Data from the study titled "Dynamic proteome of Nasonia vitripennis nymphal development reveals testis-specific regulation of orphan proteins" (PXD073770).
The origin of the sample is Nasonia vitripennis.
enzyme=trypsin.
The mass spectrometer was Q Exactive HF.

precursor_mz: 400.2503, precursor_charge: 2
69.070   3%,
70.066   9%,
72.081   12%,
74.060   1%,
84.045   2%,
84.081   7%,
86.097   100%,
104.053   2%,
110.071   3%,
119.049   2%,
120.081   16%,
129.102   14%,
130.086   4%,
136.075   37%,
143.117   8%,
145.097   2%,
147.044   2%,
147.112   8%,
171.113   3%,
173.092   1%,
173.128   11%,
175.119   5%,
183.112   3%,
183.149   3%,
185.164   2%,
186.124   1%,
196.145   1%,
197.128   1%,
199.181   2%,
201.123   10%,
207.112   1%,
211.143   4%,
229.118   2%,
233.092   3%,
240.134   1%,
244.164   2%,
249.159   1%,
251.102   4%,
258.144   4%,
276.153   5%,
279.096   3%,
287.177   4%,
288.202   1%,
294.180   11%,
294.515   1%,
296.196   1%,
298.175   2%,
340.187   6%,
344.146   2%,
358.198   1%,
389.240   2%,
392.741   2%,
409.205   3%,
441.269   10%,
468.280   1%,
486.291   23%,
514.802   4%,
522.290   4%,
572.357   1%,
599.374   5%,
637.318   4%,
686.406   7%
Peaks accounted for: 86.097 is Imm-L/I; 486.291 is y4; 129.102 is y1-H2O; 173.128 is a2; 201.123 is b2; 70.066 is Imm-P; 147.112 is y1; 686.406 is y6; 84.081 is Imm-K-NH3; 340.187 is int(PLE); 599.374 is y5; 276.153 is y2; 211.143 is int(LP); 258.144 is y2-H2O; 130.086 is y1-NH3; 183.149 is int(LP-CO); 183.112 is b2-H2O; 84.045 is Imm-E-H2O; 298.175 is int(SLP); 389.240 is y3; 468.280 is y4-H2O; 296.196 is b3-H2O
Putative IDs:
  ISLPLEK | 0.99
Elemental formula: C37H66N8O11; Calculated monoisotopic mass: 798.4851 Da; Mass error: +1.2 ppm; Matched intensity: 57%; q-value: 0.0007; Protein match: Uncharacterized protein (100114362, A0A7M7H0Y5); Residues: 266-272; Residues whose order the peaks leave open: none